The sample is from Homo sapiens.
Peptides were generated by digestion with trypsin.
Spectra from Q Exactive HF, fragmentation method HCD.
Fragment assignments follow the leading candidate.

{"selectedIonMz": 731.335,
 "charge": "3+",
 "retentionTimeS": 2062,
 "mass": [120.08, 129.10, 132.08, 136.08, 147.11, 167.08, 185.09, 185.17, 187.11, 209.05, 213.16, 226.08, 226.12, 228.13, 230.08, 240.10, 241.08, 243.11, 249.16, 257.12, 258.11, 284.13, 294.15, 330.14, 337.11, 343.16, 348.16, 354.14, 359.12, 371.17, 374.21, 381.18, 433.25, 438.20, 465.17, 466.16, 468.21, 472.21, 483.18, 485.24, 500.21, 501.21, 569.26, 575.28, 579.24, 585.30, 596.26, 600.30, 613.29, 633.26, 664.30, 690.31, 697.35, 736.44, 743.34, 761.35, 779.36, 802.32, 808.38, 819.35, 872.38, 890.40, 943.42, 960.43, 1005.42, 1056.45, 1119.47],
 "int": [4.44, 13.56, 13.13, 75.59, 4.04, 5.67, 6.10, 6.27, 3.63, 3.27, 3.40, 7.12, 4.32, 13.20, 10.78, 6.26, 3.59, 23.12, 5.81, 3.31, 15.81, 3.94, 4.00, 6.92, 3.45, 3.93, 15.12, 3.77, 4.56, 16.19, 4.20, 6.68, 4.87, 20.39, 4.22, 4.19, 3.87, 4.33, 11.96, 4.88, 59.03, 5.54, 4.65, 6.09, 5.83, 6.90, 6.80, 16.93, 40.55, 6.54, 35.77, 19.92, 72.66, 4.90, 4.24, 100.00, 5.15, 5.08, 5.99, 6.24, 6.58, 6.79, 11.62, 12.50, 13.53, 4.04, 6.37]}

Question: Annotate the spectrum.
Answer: 147.11 is y1 | 294.15 is y2 | 381.18 is y3 | 438.20 is y4 | 284.13 is y5(2+) | 664.30 is y6 | 761.35 is y7 | 890.40 is y8 | 1005.42 is y9 | 1119.47 is y10 | 243.11 is b2 | 371.17 is b3 | 500.21 is b4 | 613.29 is b5 | 960.43 is b8 | 129.10 is y1-18 | 374.21 is y4-64 | 600.30 is y6-64 | 697.35 is y7-64 | 743.34 is y7-18 | 872.38 is y8-18 | 226.08 is b2-17 | 354.14 is b3-17 | 483.18 is b4-17 | 596.26 is b5-17 | 779.36 is b7-18 | 943.42 is b8-17 | 585.30 is a5 | 167.08 is int. PS-18 | 185.09 is int. PS | 228.13 is int. LN | 230.08 is int. ND | 240.10 is int. QE-18 | 257.12 is int. QQ | 258.11 is int. QE | 330.14 is int. PSY-18 | 343.16 is int. LND | 348.16 is int. PSY | 359.12 is int. NDE | 468.21 is int. PPEGS | 575.28 is int. PSYLN | 690.31 is int. PSYLND | 136.08 is Imm-Y

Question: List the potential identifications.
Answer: NQQEIPSYLNDEPPEGSM[+15.9949]K (0.99)

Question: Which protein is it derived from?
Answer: Transmembrane protein 263 (TMEM263, Q8WUH6), residues 7 to 25.

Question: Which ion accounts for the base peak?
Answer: m/z 761.35: y7, the last 7 residues (PPEGSMK), charge 1+.

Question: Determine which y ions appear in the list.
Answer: y1, y2, y3, y4, y5, y6, y7, y8, y9 and y10.

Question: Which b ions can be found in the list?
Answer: b2, b3, b4, b5 and b8.